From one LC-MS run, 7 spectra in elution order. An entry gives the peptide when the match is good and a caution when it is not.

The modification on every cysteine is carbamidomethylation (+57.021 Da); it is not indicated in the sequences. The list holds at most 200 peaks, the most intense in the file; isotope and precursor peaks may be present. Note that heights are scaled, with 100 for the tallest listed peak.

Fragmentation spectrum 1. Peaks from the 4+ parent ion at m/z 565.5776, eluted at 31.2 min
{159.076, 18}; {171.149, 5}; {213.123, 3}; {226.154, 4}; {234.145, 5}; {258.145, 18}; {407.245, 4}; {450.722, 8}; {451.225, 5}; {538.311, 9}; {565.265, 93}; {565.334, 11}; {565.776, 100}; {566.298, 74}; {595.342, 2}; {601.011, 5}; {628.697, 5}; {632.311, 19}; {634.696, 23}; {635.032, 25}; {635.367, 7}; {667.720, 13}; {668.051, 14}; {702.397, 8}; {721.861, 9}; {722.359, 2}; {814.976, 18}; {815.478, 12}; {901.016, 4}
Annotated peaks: {"234.145": "y2", "407.245": "y7++", "702.397": "y12++", "814.976": "y14++", "901.016": "y16++", "601.011": "y16+++", "634.696": "y17+++", "667.720": "y18+++", "159.076": "b2", "258.145": "b3", "226.154": "internal PK", "635.032": "y17+++ 13C", "635.367": "y17+++ 13C2", "668.051": "y18+++ 13C", "815.478": "y14++ 13C"}
Assignment: SAVVTTAPKPHKVEPKPKESK with an M+1 precursor
Confidence in the match: fairly confident

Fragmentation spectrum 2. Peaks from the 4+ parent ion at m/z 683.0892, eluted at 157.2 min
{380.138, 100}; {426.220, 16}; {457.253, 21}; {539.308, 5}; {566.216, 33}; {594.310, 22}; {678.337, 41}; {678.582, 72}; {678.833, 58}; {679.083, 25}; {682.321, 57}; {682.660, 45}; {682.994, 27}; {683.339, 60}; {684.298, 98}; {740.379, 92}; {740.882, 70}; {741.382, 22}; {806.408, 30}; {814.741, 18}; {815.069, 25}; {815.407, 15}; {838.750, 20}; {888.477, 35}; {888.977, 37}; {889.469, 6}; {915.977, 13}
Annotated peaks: {"426.220": "y4", "539.308": "y5", "888.477": "y18++", "814.741": "y24+++", "678.337": "precursor-H2O++++", "678.582": "precursor-NH3++++", "678.833": "precursor-NH3++++ 13C", "679.083": "precursor-NH3++++ 13C2", "815.069": "y24+++ 13C", "815.407": "y24+++ 13C2", "888.977": "y18++ 13C"}
Assignment: QSAGGNDWHGGPSIDRGDVLGILGGHR with an M+1 precursor
Confidence in the match: tentative

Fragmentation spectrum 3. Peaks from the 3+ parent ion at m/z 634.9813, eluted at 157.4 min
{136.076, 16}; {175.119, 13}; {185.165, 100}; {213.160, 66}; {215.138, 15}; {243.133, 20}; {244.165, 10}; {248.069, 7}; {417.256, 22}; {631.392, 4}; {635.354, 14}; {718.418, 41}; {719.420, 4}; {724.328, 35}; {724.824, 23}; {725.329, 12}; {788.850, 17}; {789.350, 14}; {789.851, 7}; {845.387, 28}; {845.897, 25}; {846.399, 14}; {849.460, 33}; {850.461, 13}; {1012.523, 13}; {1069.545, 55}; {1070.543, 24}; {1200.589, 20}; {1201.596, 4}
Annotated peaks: {"175.119": "y1", "417.256": "y4", "631.392": "y6", "718.418": "y7", "849.460": "y8", "1012.523": "y9", "1069.545": "y10", "1200.589": "y11", "724.328": "y13++", "788.850": "y14++", "845.387": "y15++", "213.160": "b2", "185.165": "a2", "215.138": "internal TL", "243.133": "internal LE", "248.069": "internal SC", "136.076": "immonium Y", "719.420": "y7 13C", "724.824": "y13++ 13C", "725.329": "y13++ 13C2", "789.350": "y14++ 13C", "789.851": "y14++ 13C2", "850.461": "y8 13C", "1070.543": "y10 13C", "1201.596": "y11 13C"}
Assignment: VLLESCMGYMSTLGGKR with an M+1 precursor
Confidence in the match: confident

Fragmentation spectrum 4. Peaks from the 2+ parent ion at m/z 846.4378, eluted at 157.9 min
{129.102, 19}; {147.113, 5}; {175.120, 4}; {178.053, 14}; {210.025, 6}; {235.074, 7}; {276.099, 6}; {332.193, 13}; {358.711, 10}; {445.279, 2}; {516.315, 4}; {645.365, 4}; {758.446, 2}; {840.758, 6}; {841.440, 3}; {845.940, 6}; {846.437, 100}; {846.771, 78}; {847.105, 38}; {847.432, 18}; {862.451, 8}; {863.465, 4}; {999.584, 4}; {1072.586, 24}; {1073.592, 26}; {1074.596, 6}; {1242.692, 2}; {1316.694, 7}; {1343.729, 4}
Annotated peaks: {"147.113": "y1", "332.193": "y3", "445.279": "y4", "516.315": "y5", "645.365": "y6", "758.446": "y7", "999.584": "y9", "1242.692": "y11", "1343.729": "y12", "235.074": "b2", "129.102": "y1-H2O", "845.940": "precursor++", "846.437": "precursor++ 13C"}
Assignment: M(ox)SLTNEQIIEAIGQK with an M+1 precursor
Confidence in the match: confident

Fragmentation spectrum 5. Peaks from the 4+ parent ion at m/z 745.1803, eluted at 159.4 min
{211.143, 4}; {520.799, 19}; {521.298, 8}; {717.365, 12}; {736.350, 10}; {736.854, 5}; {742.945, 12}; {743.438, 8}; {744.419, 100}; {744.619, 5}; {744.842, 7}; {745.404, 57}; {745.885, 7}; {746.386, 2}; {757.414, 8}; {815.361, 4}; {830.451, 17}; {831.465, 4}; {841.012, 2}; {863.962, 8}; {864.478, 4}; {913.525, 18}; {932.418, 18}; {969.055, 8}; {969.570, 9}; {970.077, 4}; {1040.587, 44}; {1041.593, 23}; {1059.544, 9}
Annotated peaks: {"717.365": "y5", "830.451": "y6", "1040.587": "y8", "520.799": "y8++", "742.945": "b13++", "841.012": "b15++", "969.055": "b18++", "831.465": "b7-H2O", "211.143": "internal PL", "521.298": "y8++ 13C", "1041.593": "y8 13C"}
Assignment: MRPLTLHTPKPLVPVAGQPLIEYHLR with an M+1 precursor
Confidence in the match: tentative

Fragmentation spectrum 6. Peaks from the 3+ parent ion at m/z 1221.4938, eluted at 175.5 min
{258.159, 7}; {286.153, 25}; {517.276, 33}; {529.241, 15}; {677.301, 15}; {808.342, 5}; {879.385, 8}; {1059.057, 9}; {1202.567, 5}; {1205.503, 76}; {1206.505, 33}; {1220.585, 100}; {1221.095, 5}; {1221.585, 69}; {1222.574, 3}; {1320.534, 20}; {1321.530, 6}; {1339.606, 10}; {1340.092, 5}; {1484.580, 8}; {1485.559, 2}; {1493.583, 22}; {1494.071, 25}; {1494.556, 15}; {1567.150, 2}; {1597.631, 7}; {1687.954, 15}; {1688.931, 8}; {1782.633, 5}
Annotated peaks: {"517.276": "y4", "677.301": "y5", "808.342": "y6", "879.385": "y7", "1205.503": "y10", "1320.534": "y11", "1597.631": "y13", "1493.583": "y26++", "286.153": "b2", "529.241": "b4", "1484.580": "b26-NH3++", "258.159": "a2", "1206.505": "y10 13C", "1321.530": "y11 13C"}
Assignment: VWQDFPSAVHCNGN(deam)GACYNYDPNDAMCPSWK with an M+1 precursor
Confidence in the match: tentative
Other contenders: VWQDFPSAVHCN(deam)GNGACYNYDPNDAMCPSWK with an M+1 precursor (tentative)

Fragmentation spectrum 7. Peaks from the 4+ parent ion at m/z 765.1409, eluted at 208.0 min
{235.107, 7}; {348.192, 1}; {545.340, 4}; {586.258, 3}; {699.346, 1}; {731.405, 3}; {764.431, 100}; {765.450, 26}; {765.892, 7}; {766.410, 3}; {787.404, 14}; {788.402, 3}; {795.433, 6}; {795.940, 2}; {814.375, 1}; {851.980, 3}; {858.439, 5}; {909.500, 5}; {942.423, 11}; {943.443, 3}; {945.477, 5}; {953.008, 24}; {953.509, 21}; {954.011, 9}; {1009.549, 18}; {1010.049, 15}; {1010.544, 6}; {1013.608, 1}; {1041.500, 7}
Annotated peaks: {"787.404": "y7", "858.439": "y8", "945.477": "y9", "235.107": "b2", "348.192": "b3", "788.402": "y7 13C"}
Assignment: SFLYNIDSLVVFKQNNAGTSAGQQDIAR with an M+1 precursor
Confidence in the match: tentative

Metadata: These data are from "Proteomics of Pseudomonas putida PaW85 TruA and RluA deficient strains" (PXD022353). The sample was taken from Pseudomonas putida KT2440. The study asks how loss of the tRNA pseudouridine synthases TruA or RluA changes the proteome of Pseudomonas putida, in relation to an elevated mutation frequency. Wild-type, truA deletion and rluA deletion strains were grown in three independent cultures each to mid-log phase and compared by label-free whole-cell proteomics. Digestion enzyme: trypsin. Mass spectrometer: LTQ Orbitrap XL.